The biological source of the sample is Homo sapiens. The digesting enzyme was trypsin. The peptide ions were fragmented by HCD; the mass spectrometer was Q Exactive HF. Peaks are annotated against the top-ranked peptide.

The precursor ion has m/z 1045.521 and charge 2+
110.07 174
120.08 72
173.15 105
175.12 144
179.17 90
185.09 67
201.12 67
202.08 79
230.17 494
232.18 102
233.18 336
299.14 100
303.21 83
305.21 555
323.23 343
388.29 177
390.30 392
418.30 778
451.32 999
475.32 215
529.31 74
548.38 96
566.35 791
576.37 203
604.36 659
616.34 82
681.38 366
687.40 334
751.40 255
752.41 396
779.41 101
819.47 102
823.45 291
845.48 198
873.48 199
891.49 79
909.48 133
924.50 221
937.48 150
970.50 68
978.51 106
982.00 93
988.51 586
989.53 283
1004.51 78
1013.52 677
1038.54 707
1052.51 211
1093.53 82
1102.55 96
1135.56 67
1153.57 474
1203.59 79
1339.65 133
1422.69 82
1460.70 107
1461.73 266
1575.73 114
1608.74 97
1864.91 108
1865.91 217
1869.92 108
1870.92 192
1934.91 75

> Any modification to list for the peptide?
Yes, namely a TMTpro tag on the N-terminus, oxidation on M4, deamidation on N6 and a TMTpro tag on K13.

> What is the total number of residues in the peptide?
Its length is 13 residues.

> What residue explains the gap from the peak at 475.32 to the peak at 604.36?
The spacing comes out at 129.04. That corresponds to glutamate (E), residue mass 129.04.

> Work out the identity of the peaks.
y1 451.32 | y2 566.35 | y3 681.38 | y4 752.41 | y5 823.45 | y6 924.50 | y7 1038.54 | y8 1153.57 | y9 1339.65 | b1 418.30 | b2 475.32 | b3 604.36 | b4 751.40 | b5 937.48 | b6 1052.51 | y8-H2O 1135.56 | y10-CH4SO 1422.69 | y12-CH4SO 1608.74 | b4-CH4SO 687.40 | b5-CH4SO 873.48 | b6-CH4SO 988.51 | b7-CH4SO 1102.55 | b8-CH4SO 1203.59 | b11-CH4SO 1460.70 | b12-CH4SO 1575.73 | a1 390.30 | a3 576.37 | a5 909.48 | p-CH4SO^2 1013.52 | cleaved tag 305.21

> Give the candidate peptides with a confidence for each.
(+304.21)-LGEM(+15.99)WN(+0.98)NTAADDK(+304.21)
Probability correct: 99%

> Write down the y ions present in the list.
y1, y2, y3, y4, y5, y6, y7, y8 and y9.

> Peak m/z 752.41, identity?
Identity of m/z 752.41: y4 - the last 4 residues (ADDK), charge 1+.

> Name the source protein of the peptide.
High mobility group protein B1 (HMGB1, P09429), residues 129 to 141 (shared; other genes: 1).